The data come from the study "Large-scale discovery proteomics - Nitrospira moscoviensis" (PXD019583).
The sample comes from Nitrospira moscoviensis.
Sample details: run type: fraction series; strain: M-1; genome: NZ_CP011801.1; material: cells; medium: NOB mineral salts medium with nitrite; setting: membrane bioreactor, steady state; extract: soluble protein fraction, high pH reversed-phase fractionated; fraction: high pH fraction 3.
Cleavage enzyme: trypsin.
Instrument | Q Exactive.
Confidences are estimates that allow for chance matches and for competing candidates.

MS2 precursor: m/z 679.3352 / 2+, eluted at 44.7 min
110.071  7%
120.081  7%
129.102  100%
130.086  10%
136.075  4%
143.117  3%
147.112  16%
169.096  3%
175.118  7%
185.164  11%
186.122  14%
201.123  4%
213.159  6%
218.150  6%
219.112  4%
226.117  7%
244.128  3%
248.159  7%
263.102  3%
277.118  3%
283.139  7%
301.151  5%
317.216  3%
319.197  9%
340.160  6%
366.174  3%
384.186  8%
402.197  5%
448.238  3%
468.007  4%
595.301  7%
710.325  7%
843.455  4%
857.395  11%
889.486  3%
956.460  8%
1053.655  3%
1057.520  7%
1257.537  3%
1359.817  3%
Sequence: GDKTVFDFEATK, 0.98
Elemental formula: C61H92N14O21
Precursor mass error: -0.2 ppm
Explained intensity: 65%
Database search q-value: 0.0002
Protein: Cytochrome c-552/4 domain-containing protein (NITMOv2_3614, A0A0K2GGD7)
Measured neutral mass: 1356.656 Da
Stretches of unproven order: G1-K3
Ion assignments: 120.08 is imm(F); 129.10 is y1-H2O; 130.09 is y1-NH3; 147.11 is y1; 248.16 is y2; 283.14 is b3-H2O; 301.15 is b3; 319.20 is y3; 384.19 is b4-H2O; 402.20 is b4; 448.24 is y4; 595.30 is y5; 710.33 is y6; 857.40 is y7; 956.46 is y8; 1057.52 is y9